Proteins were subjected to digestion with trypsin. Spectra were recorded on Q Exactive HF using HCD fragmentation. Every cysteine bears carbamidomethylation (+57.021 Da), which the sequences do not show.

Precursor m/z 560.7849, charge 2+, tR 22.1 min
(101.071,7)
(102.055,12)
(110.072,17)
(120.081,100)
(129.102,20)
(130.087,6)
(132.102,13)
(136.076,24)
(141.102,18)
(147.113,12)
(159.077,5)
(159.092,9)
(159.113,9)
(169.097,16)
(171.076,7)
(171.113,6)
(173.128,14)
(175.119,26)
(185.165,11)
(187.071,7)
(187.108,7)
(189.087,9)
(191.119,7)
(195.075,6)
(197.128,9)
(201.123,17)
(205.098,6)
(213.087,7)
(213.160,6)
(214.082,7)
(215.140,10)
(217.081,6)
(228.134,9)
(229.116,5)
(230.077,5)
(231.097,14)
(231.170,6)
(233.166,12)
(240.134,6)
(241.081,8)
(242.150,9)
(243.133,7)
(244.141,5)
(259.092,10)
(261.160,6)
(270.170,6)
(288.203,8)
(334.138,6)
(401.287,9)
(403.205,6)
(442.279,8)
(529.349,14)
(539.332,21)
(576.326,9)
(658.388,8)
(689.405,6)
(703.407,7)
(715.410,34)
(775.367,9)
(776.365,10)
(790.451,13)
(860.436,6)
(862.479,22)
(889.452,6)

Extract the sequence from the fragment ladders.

For precursor m/z 560.7849 and charge 2+: neutral mass 1119.555 Da.

y series, read from the C-terminus, starting from water plus a proton (19.018):
y1 175.119: +156.101 = R
y2 288.203: +113.084 = L/I
y3 401.287: +113.084 = L/I
y4 529.349: +128.062 = Q
y5 658.388: +129.039 = E
y6 715.410: +57.022 = G
y7 862.479: +147.069 = F
Taking the last y ion from MH+ leaves 258.08 = maybe E + E

So far the sequence reads [gap 258.08]FGEQLLR, with masses in place of the unread parts. I and L are not distinguished.

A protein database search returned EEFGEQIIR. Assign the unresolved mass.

258.08 Da is EE, whose residues add up to 258.085.
The peptide's calculated mass is 1119.556 Da.

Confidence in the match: secure
Annotation: 120.081 (Imm-F) | 715.410 (y6) | 175.119 (y1) | 862.479 (y7) | 231.097 (a2) | 529.349 (y4) | 102.055 (a1) | 259.092 (b2) | 401.287 (y3) | 241.081 (b2-H2O) | 658.388 (y5) | 288.203 (y2) | 101.071 (Imm-Q) | 334.138 (internal EFG)